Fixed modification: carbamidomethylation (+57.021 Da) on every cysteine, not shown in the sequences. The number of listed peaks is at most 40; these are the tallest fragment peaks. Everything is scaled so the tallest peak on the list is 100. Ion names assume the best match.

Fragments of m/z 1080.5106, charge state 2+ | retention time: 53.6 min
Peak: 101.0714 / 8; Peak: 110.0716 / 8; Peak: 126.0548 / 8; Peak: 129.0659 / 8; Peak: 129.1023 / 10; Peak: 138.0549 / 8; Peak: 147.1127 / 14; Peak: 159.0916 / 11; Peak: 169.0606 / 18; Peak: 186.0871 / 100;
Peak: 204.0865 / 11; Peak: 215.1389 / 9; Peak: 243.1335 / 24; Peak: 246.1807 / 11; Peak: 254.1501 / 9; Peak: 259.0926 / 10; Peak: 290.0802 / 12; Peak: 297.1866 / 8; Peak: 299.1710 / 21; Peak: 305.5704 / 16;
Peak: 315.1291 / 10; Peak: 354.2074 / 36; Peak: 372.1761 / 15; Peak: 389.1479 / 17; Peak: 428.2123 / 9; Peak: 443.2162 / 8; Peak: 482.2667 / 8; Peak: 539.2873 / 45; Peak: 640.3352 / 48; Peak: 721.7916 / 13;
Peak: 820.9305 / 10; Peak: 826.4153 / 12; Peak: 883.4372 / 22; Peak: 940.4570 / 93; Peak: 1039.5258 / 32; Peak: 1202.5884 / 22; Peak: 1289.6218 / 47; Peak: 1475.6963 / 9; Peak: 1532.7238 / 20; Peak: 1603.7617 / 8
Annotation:
* 101.07 = imm Q
* 129.07 = int AG
* 159.09 = imm W
* 169.06 = b2-17
* 186.09 = b2
* 215.14 = int IE-28
* 243.13 = int IE
* 259.09 = int EE
* 297.19 = y3
* 299.17 = b3
* 354.21 = y4
* 372.18 = int IEE
* 428.21 = b4
* 443.22 = int IEEA
* 482.27 = y5
* 539.29 = y6
* 640.34 = y7
* 826.42 = y8
* 883.44 = y9
* 940.46 = y10
* 1039.53 = y11
* 1202.59 = y12
* 1289.62 = y13
* 1475.70 = y14
* 1532.72 = y15
* 1603.76 = y16
Assignment: GQIEEAGWSYVGGWTGQGGSK[Label:13C(6)] 99%
PTMs: a heavy SILAC label on K21
Elemental formula: C89[13C]6H136N26O32
Calculated mass: 2159.0015 Da
Precursor error: +2.4 ppm
Share of listed intensity explained: 81%
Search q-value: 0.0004
Residues whose order the peaks leave open: G1-Q2, G19-K21

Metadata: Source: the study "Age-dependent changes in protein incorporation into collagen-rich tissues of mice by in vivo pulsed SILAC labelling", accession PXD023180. Species of origin: Mus musculus. Sample details: treatment: pulsed SILAC heavy lysine diet. The digest was prepared with trypsin. The data were collected using HCD fragmentation.